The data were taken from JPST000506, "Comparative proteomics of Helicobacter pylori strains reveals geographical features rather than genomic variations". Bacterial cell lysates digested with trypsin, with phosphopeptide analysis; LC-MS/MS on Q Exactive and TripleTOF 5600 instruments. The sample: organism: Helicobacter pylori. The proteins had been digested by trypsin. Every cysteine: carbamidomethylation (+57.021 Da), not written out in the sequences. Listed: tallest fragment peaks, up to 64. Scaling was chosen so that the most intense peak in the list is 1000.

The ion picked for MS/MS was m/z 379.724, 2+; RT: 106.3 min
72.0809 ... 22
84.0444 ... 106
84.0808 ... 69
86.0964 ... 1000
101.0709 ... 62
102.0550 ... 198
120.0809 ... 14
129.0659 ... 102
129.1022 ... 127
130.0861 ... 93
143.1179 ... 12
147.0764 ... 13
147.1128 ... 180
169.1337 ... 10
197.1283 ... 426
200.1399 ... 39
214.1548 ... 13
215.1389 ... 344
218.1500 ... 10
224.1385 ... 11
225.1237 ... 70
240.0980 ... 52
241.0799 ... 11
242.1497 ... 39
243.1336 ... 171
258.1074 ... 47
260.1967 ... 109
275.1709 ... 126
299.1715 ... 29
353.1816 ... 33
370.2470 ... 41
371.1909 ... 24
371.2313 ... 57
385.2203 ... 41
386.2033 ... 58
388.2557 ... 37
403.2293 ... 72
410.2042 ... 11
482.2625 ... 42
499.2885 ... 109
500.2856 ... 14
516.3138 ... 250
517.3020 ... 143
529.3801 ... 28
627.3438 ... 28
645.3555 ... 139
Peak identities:
84.04	Imm-E-H2O
84.08	Imm-K-NH3
86.10	Imm-L/I
101.07	Imm-Q
102.06	Imm-E
129.07	internal GA
129.10	y1-H2O
130.09	y1-NH3
147.11	y1
200.14	y2-H2O
214.15	internal IQ-CO
215.14	a2
218.15	y2
225.12	b2-H2O
242.15	internal IQ
243.13	b2
275.17	y3
299.17	internal IQG
353.18	internal EIQ-H2O
371.19	internal EIQ
385.22	y4-H2O
386.20	y4-NH3
403.23	y4
499.29	y5-NH3
516.31	y5
627.34	y6-H2O
645.36	y6
Ranked matches: {"LEIQGAK": "50%", "LELQGAK": "50%"}
Measured neutral mass: 757.433 Da